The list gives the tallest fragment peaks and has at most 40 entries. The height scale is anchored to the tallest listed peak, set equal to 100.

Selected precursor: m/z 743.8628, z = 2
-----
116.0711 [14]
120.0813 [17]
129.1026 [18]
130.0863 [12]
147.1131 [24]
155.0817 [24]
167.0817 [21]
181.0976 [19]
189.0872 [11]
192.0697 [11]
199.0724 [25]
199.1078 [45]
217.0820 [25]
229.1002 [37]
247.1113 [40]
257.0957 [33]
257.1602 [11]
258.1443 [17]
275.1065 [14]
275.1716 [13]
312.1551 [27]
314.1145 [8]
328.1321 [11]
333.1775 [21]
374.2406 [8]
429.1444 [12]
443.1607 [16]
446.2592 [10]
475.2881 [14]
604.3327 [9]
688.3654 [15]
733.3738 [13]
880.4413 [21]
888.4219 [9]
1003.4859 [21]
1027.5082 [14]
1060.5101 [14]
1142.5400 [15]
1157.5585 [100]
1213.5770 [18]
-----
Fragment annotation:
m/z 147.1131: y1 +K
m/z 333.1775: y3 +GE
m/z 446.2592: y4 +I
m/z 688.3654: y6 +NQ
m/z 1003.4859: y8 +PW[Dioxidation]
m/z 1060.5101: y9 +G
m/z 1157.5585: y10 +P
m/z 217.0820: b2 +DT
m/z 129.1026: y1-H2O
m/z 130.0863: y1-NH3
m/z 258.1443: y2-H2O
m/z 888.4219: y7-H2O
m/z 199.0724: b2-H2O
m/z 312.1551: b3-H2O
m/z 189.0872: a2
m/z 155.0817: internal PG
Peptide candidates:
  DTLPGPW[Dioxidation]NQIGEK | fairly confident, 90%
Molecular formula: C65H99N17O23 | Measured neutral mass: 1485.711 Da

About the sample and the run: The biological material was derived from Bacillus subtilis subsp. subtilis str. 168. Conditions of this sample: strain: 168. The proteins had been digested by trypsin. The instrument used was Q Exactive.